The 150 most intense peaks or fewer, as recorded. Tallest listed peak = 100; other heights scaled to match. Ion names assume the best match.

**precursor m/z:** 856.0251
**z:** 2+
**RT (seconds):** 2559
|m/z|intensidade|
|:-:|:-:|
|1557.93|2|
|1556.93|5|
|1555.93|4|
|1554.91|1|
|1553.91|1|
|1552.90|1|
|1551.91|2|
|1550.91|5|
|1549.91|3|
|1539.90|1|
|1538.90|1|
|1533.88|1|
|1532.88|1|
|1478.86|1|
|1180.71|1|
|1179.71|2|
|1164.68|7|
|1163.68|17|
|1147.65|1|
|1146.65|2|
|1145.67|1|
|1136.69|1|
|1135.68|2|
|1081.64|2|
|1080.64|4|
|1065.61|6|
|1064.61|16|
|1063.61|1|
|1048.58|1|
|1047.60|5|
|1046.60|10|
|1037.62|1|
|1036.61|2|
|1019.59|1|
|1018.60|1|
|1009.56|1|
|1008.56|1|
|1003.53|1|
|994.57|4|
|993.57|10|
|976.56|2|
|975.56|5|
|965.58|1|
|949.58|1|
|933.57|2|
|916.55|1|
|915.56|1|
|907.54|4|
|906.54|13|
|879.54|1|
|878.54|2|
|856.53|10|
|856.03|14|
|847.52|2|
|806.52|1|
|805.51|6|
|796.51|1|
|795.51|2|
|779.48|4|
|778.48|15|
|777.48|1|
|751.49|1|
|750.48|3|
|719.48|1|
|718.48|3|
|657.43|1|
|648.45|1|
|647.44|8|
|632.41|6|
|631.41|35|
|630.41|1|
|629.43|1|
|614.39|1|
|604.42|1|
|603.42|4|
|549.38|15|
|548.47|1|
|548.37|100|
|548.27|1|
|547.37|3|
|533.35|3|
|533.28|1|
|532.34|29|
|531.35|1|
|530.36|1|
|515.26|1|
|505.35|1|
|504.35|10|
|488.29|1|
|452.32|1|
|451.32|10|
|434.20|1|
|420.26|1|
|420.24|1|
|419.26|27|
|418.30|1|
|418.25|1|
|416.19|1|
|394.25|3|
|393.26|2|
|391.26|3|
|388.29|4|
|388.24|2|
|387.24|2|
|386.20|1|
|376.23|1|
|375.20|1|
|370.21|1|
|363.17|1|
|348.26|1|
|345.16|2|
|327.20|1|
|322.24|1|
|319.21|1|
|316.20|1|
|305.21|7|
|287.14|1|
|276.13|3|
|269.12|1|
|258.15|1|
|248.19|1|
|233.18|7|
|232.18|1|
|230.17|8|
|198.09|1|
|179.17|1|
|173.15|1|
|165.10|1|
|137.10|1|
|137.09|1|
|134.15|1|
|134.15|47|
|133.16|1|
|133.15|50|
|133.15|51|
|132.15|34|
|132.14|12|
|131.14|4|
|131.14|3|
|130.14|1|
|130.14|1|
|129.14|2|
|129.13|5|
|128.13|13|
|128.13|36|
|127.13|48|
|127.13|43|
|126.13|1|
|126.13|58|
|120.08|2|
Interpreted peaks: y1 +K(tmtpro) (451.32); y2 +P (548.37); y3 +V (647.44); y4 +A (718.48); y5 +S (805.51); y6 +Q (933.57); y7 +F (1080.64); y8 +V (1179.71); b1 +(tmtpro)-N (419.26); b2 +I (532.34); b3 +V (631.41); b4 +F (778.48); b5 +Q (906.54); b6 +S (993.57); b7 +A (1064.61); b8 +V (1163.68); y2-H2O (530.36); y2-NH3 (531.35); y3-H2O (629.43); y5-H2O++ (394.25); y6-H2O (915.56); y6-NH3 (916.55); y7-NH3 (1063.61); b3-NH3 (614.39); b6-H2O (975.56); b7-H2O (1046.60); b8-H2O (1145.67); b8-NH3 (1146.65); a1 (391.26); a2 (504.35); a3 (603.42); a4 (750.48); a5 (878.54); a6 (965.58); a7 (1036.61); a8 (1135.68); p-NH3++ (847.52); p++ (856.03); internal SAV (258.15); internal QSA-H2O (269.12); internal FQ (276.13); internal QSA (287.14); internal FQS-H2O (345.16); internal FQS (363.17); internal VFQ (375.20); internal QSAV (386.20); internal FQSA (434.20); internal IVFQ (488.29); imm(F) (120.08); cleaved tag (305.21); tag reporter (126.13); tag reporter (126.13); tag reporter (127.13); tag reporter (127.13); tag reporter (128.13); tag reporter (128.13); tag reporter (129.13); tag reporter (129.14); tag reporter (130.14); tag reporter (130.14); tag reporter (131.14); tag reporter (131.14); tag reporter (132.14); tag reporter (132.15); tag reporter (133.15); tag reporter (133.15); tag reporter (133.16); tag reporter (134.15); tag reporter (134.15); b1 isotope (420.26); y1 isotope (452.32); a2 isotope (505.35); b2 isotope (533.35); y2 isotope (549.38); a3 isotope (604.42); b3 isotope (632.41); y3 isotope (648.45); y4 isotope (719.48); a4 isotope (751.49); b4 isotope (779.48); y5 isotope (806.52); p++ isotope (856.53); a5 isotope (879.54); b5 isotope (907.54); b6-H2O isotope (976.56); b6 isotope (994.57); a7 isotope (1037.62); b7-H2O isotope (1047.60); b7 isotope (1065.61); y7 isotope (1081.64); a8 isotope (1136.69); b8-NH3 isotope (1147.65); b8 isotope (1164.68); y8 isotope (1180.71)
Suggested sequence: (tmtpro)-NIVFQSAVPK(tmtpro)
Assignment confidence: confident
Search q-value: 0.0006 | Precursor neutral mass: 1710.036 Da

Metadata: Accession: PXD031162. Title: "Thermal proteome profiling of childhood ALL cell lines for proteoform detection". Biological source: Homo sapiens. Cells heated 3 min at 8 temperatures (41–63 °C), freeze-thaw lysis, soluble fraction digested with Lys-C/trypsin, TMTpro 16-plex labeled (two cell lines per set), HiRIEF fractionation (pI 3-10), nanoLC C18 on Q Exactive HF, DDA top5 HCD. Recorded for this sample: material: cells; health: childhood B cell precursor acute lymphoblastic leukemia; extract: soluble protein after heat treatment; fraction: 56. Digestion was done with trypsin. The instrument was Q Exactive HF, and the fragmentation method was HCD.